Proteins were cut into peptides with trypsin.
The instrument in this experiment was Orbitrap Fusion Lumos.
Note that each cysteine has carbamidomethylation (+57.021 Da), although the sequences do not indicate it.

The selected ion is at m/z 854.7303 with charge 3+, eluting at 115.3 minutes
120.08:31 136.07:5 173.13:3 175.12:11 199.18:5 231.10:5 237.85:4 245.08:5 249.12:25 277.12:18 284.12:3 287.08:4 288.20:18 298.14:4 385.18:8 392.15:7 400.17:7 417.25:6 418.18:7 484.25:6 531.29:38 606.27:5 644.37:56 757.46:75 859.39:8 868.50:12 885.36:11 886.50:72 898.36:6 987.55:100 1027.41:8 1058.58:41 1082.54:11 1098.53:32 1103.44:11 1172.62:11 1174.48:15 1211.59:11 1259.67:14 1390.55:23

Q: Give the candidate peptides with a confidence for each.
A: FEDELNHW(diox)AESNATELLNEIR
Assignment confidence: probable, 90%

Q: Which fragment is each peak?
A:
| m/z | ion |
|---|---|
| 120.08 | immonium F |
| 175.12 | y1 |
| 231.10 | internal TE |
| 245.08 | internal ED |
| 249.12 | a2 |
| 277.12 | b2 |
| 288.20 | y2 |
| 392.15 | b3 |
| 417.25 | y3 |
| 531.29 | y4 |
| 644.37 | y5 |
| 757.46 | y6 |
| 868.50 | y7-H2O |
| 885.36 | b7 |
| 886.50 | y7 |
| 987.55 | y8 |
| 1058.58 | y9 |
| 1103.44 | b8 |
| 1172.62 | y10 |
| 1174.48 | b9 |
| 1259.67 | y11 |
| 1390.55 | b11 |